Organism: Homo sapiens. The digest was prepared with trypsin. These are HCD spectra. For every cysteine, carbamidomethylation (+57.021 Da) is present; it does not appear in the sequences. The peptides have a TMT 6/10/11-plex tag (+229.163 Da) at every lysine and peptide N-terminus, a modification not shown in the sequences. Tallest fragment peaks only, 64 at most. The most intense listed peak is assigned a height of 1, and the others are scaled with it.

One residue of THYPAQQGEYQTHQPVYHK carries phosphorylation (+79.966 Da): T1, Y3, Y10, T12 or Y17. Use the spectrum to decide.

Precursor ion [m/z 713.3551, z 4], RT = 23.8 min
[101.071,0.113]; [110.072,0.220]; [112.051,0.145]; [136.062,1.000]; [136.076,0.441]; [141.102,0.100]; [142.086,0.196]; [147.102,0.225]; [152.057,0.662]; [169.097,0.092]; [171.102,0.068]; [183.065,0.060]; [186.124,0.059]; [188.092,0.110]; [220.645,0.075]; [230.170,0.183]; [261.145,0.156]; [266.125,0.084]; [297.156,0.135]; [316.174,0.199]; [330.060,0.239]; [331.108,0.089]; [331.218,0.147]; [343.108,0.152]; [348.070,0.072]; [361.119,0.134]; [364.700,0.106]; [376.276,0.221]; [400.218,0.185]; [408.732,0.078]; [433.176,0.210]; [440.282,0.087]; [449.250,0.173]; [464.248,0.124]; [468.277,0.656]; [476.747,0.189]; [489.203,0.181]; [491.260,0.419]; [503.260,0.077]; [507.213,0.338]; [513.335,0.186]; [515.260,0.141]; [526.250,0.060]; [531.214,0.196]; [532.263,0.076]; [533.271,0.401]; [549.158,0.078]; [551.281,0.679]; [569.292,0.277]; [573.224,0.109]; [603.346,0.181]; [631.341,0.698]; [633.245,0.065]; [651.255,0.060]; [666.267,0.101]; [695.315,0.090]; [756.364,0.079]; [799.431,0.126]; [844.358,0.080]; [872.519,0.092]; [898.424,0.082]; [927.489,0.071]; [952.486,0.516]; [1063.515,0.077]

Y17, not T12, is consistent with y5²⁺ at 476.747, y3 at 756.364 and y5 at 952.486. When tested against y5²⁺ at 476.747, y3 at 756.364 and y5 at 952.486, the placement at Y17 holds and the placement at Y10 does not. Ion evidence (b3²⁺ at 316.174, b3 at 631.341 and y5 at 952.486) fits Y17, not Y3. The peptide is THYPAQQGEYQTHQPVY[Phospho]HK; the site is Y17.

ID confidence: 0.99
Labelled peaks: 101.071 [Q immonium] | 110.072 [H immonium] | 136.076 [Y immonium] | 230.170 [whole tag] | 297.156 [PAQ internal] | 316.174 [b3²⁺] | 331.218 [b1] | 364.700 [b4²⁺] | 376.276 [y1] | 400.218 [b5²⁺] | 440.282 [a2] | 464.248 [b6²⁺] | 468.277 [b2] | 476.747 [y5²⁺] | 513.335 [y2] | 532.263 [y6-NH3²⁺] | 603.346 [a3] | 631.341 [b3] | 756.364 [y3] | 799.431 [b5] | 898.424 [y12²⁺] | 927.489 [b6] | 952.486 [y5] | 1063.515 [y6-NH3]